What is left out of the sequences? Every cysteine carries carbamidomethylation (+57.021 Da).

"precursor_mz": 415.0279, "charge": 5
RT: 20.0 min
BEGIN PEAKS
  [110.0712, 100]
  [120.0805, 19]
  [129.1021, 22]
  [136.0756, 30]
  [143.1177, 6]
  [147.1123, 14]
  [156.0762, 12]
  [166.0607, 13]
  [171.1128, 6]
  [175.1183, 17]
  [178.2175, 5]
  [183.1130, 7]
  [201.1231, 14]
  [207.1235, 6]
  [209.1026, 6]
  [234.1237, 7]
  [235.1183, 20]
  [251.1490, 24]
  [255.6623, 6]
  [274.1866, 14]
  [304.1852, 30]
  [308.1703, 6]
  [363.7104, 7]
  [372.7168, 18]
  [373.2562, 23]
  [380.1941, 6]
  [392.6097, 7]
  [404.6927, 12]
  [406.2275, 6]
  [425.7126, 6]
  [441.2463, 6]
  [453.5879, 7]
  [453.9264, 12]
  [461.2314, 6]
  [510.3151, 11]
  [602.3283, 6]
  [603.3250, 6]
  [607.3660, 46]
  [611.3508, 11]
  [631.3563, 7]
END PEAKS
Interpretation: LHEVYAHAVLGHHPHVVR 99%
Modifications: none
Precursor mass error: +0.3 ppm
Intensity explained: 70%
Bonds covered: 12 of 17
Observed mass: 2070.103 Da
Peptide ends: one end was not made by the enzyme
Fragment annotation:
mz,ion
110.0712,immonium H
607.3660,y5+
136.0756,immonium Y
304.1852,y5++
251.1490,b2+
373.2562,y3+
235.1183,int(HP)
372.7168,y6++
175.1183,y1+
274.1866,y2+
611.3508,y11++
510.3151,y4+
453.5879,y12+++
441.2463,y7++
308.1703,int(HAV)
209.1026,int(AH)
207.1235,int(HP-CO)
255.6623,y4++
143.1177,int(AV-CO)
461.2314,b8++
171.1128,int(AV)
380.1941,b3+
425.7126,b7++

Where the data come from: Synthetic tryptic peptide pools, 1 h LC gradient, Orbitrap Fusion Lumos, DDA with HCD, ion trap CID, ETD fragmentation methods. Experimental condition: run type: standard; material: synthetic tryptic peptide pool. Fragmentation = HCD. Origin: chemical peptide synthesis.